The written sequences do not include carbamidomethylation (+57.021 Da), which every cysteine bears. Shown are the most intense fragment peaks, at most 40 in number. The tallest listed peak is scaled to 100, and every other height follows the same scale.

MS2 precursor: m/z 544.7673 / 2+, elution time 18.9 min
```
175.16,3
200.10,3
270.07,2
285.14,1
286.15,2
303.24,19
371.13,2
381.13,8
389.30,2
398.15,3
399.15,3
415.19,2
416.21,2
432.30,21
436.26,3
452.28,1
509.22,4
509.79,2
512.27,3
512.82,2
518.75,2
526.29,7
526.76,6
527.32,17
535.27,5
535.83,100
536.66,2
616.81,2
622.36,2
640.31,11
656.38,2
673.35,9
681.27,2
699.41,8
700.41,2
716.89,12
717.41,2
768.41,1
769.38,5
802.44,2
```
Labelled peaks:
175.16	y1 +R
303.24	y2 +Q
432.30	y3 +E
673.35	y5 +QL
802.44	y6 +E
416.21	b4
398.15	b4-H2O
399.15	b4-NH3
526.29	b5-H2O
640.31	b6-NH3
768.41	b7-H2O
769.38	b7-NH3
527.32	y4-H2O or b5-NH3
535.83	parent-H2O²⁺
Candidate: QGTEQLEQR - 99%
Elemental formula: C43H73N15O18
Monoisotopic mass: 1087.5258 Da
Intensity explained: 71%
Bond coverage: 5 of 8
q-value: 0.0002
Measured neutral mass: 1087.520 Da
Residues whose order the peaks leave open: Q1-T3, Q5-L6

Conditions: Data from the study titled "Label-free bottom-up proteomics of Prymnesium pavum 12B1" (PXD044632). This one is from Prymnesium parvum. Cleavage enzyme: trypsin. Note that the data were acquired on Orbitrap Fusion with CID fragmentation. Fragment m/z values are accurate only to about 0.5.